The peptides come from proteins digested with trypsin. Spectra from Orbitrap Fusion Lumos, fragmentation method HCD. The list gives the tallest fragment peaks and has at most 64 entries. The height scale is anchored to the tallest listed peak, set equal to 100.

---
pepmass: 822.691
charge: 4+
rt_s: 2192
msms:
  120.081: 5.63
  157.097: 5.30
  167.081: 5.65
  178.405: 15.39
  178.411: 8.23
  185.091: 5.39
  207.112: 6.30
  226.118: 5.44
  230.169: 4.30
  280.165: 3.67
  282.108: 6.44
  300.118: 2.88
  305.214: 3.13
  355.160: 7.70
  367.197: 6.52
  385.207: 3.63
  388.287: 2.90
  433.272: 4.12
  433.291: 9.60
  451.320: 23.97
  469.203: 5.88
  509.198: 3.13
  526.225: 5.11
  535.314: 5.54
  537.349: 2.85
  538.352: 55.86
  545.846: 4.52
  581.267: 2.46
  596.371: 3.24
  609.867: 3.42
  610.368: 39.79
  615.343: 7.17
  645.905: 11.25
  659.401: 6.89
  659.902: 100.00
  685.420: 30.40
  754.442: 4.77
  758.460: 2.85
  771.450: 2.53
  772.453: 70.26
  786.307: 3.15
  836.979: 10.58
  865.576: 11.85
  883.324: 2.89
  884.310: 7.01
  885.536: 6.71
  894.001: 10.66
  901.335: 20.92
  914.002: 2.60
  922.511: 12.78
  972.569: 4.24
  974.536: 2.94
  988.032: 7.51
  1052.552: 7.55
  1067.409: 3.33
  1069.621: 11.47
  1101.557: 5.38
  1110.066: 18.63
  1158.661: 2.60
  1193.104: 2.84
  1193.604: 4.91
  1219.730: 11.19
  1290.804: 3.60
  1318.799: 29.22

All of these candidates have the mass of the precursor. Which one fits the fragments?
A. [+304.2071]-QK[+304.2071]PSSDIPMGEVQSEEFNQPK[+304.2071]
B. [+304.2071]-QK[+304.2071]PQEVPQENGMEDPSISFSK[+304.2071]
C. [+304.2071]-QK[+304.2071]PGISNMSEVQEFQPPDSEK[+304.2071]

Which one? B, [+304.2071]-QK[+304.2071]PQEVPQENGMEDPSISFSK[+304.2071].

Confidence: 99%
Labelled peaks:
120.081  Imm-F
157.097  int(PS-CO)
167.081  int(PS-H2O)
185.091  int(PS)
226.118  int(PQ)
282.108  int(DPS-H2O)
300.118  int(DPS)
305.214  tag ion
355.160  int(PQE)
385.207  int(PSIS)
433.272  b1+
433.291  b2++
451.320  y1+
469.203  int(PQEN)
526.225  int(PQENG)
535.314  y7++
538.352  y2+
545.846  b4++
610.368  b5++
659.902  b6++
685.420  y3+
754.442  y4-H2O+
772.453  y4+
836.979  b9++
865.576  b2+
885.536  y5+
894.001  b10++
914.002  b11-NH3++
922.511  b11++
972.569  y6+
988.032  b12++
1052.552  b13++
1069.621  y7+
1101.557  b14-NH3++
1110.066  b14++
1193.104  b16-H2O++
1193.604  b16-NH3++
1219.730  b5+
1290.804  a6+
1318.799  b6+